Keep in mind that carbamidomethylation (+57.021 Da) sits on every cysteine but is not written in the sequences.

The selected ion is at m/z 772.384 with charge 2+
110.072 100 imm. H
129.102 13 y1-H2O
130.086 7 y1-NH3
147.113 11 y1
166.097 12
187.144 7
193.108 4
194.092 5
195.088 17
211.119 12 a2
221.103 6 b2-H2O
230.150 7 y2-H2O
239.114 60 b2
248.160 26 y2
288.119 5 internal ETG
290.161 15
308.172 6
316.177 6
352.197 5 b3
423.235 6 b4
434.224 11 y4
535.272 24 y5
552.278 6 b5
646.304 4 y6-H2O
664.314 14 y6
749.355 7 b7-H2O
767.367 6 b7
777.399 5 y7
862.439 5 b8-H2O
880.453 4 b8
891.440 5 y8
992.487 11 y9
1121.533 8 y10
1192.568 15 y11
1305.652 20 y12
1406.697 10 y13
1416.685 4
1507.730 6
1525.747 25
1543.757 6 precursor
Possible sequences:
1. HTLAETNIETGETK - 99%
Bonds covered: 12 of 13
Measured neutral mass: 1542.753 Da
Residues the ladder does not order: G11-E12

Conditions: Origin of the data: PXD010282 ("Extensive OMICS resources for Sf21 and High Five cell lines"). Species listed for the study: Spodoptera frugiperda and Trichoplusia ni. Sample details: strain: Sf21; material: cells; extract: tryptic peptides, high pH reversed-phase prefractionated; method: MaxQuant Andromeda peak list, HCD FTMS. Proteins were proteolysed with trypsin. Processing: isotope clusters collapsed and converted to charge 1; other peaks left as measured.